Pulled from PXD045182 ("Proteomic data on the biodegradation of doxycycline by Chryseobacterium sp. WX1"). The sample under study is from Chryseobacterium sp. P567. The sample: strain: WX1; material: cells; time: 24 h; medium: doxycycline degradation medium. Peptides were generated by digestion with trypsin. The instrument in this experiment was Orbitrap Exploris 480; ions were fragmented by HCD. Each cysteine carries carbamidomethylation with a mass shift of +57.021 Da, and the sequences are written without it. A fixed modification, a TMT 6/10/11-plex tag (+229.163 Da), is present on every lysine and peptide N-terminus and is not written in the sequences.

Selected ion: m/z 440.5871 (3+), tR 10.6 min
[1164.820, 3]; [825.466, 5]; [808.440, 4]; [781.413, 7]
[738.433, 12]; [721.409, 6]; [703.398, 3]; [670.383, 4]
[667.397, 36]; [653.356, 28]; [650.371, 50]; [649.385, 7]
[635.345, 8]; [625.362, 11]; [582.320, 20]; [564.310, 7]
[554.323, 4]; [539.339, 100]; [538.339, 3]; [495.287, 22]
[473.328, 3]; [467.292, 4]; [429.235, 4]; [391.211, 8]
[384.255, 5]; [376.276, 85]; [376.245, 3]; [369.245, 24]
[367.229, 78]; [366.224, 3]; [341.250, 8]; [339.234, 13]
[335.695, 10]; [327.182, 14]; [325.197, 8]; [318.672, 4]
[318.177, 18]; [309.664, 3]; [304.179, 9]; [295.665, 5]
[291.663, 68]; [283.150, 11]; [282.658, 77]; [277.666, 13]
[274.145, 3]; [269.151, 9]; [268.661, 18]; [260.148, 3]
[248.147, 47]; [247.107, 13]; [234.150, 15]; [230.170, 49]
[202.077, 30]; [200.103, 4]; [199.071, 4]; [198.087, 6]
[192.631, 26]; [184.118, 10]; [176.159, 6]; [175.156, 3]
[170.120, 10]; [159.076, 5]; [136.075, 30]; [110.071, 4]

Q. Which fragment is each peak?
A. 376.28 -> y1 +K; 539.34 -> y2 +Y; 667.40 -> y3 +Q; 738.43 -> y4 +A; 825.47 -> y5 +S; 367.23 -> b1 +H; 184.12 -> b1(2+); 495.29 -> b2 +Q; 248.15 -> b2(2+); 582.32 -> b3 +S; 291.66 -> b3(2+); 653.36 -> b4 +A; 327.18 -> b4(2+); 781.41 -> b5 +Q; 391.21 -> b5(2+); 649.39 -> y3-H2O; 650.37 -> y3-NH3; 721.41 -> y4-NH3; 808.44 -> y5-NH3; 564.31 -> b3-H2O; 282.66 -> b3-H2O(2+); 283.15 -> b3-NH3(2+); 635.35 -> b4-H2O; 318.18 -> b4-H2O(2+); 318.67 -> b4-NH3(2+); 339.23 -> a1; 467.29 -> a2; 554.32 -> a3; 625.36 -> a4; 159.08 -> internal-SA; 200.10 -> internal-AQ; 110.07 -> H immonium; 136.08 -> Y immonium; 230.17 -> cleaved tag

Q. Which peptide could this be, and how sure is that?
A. HQSAQYK (prob. 99%)